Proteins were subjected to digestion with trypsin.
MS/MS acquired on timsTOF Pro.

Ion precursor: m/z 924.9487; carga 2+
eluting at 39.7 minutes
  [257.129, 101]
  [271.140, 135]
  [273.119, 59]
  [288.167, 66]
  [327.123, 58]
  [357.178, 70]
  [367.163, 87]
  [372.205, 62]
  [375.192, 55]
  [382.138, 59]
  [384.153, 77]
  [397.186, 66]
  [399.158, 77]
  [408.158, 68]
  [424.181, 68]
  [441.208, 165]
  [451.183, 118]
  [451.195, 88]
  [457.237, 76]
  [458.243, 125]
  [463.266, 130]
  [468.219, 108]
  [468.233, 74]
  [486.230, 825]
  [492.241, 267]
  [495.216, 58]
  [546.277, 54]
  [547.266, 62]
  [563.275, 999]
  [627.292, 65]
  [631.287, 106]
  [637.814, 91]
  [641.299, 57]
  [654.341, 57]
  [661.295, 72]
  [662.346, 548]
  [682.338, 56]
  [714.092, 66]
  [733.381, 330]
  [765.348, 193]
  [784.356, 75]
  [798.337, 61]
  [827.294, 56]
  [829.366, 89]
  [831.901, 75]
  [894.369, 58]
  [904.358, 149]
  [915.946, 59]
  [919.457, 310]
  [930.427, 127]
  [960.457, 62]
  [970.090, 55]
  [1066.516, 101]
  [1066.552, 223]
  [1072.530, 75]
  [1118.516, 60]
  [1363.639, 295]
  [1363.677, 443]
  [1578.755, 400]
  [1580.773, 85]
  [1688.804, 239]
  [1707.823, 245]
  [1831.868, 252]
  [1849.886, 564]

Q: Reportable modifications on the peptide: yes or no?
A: None to report.

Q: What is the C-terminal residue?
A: Arginine (R).

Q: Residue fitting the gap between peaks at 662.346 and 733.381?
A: Subtraction gives 71.035, which matches the residue mass of alanine (A) (71.037).

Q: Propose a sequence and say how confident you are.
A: AAQQSPAEFWAVATSER - almost certain, 99%

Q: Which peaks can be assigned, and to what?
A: y5 (563.275); b5 (486.230); y6 (662.346); y12 (1363.677); y14 (1578.755); y7 (733.381); y8 (919.457); y4 (492.241); y15-H2O (1688.804); b8-H2O (765.348); internal-QQSP (441.208); b3 (271.140); b9 (930.427); b5-H2O (468.219); internal-PAEFW (631.287); y9 (1066.516); prec-H2O++ (915.946); y12++ (682.338)

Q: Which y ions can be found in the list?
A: y4, y5, y6, y7, y8, y9, y12 and y14.

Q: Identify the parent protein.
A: Sulfate transport system permease protein CysT (CCNA_01668, A0A0H3C9Z3), residues 55 to 71.

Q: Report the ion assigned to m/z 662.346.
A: m/z 662.346 is assigned as y6, that is, the last 6 residues (VATSER), charge 1+.

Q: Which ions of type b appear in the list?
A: b3, b5 and b9.